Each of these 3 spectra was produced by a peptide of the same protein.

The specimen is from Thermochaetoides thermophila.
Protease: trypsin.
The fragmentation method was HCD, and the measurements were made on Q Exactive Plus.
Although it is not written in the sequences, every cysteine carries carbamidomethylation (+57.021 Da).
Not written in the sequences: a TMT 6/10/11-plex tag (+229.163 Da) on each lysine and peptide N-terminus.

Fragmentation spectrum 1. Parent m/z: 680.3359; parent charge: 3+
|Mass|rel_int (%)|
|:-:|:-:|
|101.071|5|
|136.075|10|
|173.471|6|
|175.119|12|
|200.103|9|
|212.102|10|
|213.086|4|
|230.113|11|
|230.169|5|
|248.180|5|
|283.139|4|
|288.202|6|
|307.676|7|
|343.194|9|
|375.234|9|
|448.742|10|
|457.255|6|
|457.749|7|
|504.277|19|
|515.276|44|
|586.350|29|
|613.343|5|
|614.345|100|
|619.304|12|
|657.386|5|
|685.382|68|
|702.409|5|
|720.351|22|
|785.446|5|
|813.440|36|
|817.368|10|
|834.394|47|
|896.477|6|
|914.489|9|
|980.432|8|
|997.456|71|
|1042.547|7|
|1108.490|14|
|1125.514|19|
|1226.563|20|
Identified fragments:
  175.119 y1
  288.202 y2
  375.234 y3
  504.277 y4
  619.304 y5
  720.351 y6
  834.394 y7
  997.456 y8
  1125.514 y9
  1226.563 y10
  515.276 b4
  614.345 b5
  685.382 b6
  813.440 b7
  914.489 b8
  1042.547 b9
  817.368 y7-NH3
  980.432 y8-NH3
  1108.490 y9-NH3
  896.477 b8-H2O
  586.350 a5
  657.386 a6
  785.446 a7
  200.103 int(AQ)
  212.102 int(QT-H2O)
  230.113 int(QT)
  101.071 Imm-Q
  136.075 Imm-Y
  230.169 tag ion
Top hit: NGGGVAQTQYNTDESIR
Chance of being right: 99%

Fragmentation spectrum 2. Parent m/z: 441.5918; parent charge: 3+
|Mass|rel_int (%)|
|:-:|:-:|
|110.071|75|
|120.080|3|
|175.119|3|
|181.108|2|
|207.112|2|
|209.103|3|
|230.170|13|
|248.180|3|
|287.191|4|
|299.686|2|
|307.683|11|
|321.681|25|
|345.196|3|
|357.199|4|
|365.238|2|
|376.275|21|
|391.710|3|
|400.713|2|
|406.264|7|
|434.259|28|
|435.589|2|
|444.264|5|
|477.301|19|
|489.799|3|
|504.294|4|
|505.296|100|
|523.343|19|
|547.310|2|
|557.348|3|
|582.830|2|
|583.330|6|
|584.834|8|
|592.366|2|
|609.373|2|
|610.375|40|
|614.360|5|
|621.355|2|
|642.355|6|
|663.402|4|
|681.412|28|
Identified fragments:
  376.275 y1
  523.343 y2
  610.375 y3
  681.412 y4
  287.191 b1
  434.259 b2
  505.296 b3
  642.355 b4
  321.681 b4++
  357.199 b5++
  400.713 b6++
  592.366 y3-H2O
  663.402 y4-H2O
  391.710 b6-H2O++
  406.264 a2
  477.301 a3
  614.360 a4
  435.589 precursor-H2O+++
  181.108 int(AH-CO)
  209.103 int(AH)
  110.071 Imm-H
  120.080 Imm-F
  230.170 tag ion
Top hit: GFAHASFK
Chance of being right: 99%

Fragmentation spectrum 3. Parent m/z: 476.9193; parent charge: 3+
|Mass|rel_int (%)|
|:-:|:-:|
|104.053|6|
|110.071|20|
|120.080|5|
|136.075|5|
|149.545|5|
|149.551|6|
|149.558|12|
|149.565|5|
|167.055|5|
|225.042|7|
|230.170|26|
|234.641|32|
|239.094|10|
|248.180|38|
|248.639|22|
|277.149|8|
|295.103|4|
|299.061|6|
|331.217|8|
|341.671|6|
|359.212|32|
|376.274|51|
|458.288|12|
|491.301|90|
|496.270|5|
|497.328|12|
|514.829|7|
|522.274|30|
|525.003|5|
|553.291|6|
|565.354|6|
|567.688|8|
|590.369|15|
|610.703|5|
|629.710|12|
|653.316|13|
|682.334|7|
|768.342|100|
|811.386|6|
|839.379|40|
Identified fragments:
  376.274 y1
  491.301 y2
  590.369 y3
  359.212 b1
  522.274 b2
  653.316 b3
  768.342 b4
  839.379 b5
  331.217 a1
  811.386 a5
  104.053 Imm-M
  136.075 Imm-Y
  230.170 tag ion
Top hit: EYMDAVDK
Chance of being right: 99%

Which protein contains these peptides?
Isocitrate dehydrogenase [NADP] (CTHT_0046180, G0S9K2, Chaetomium thermophilum).

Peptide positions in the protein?
NGGGVAQTQYNTDESIR (242-258), GFAHASFK (259-266), EYMDAVDK (462-469).

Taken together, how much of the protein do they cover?
The coverage comes to 33 of 482 residues, or 7%.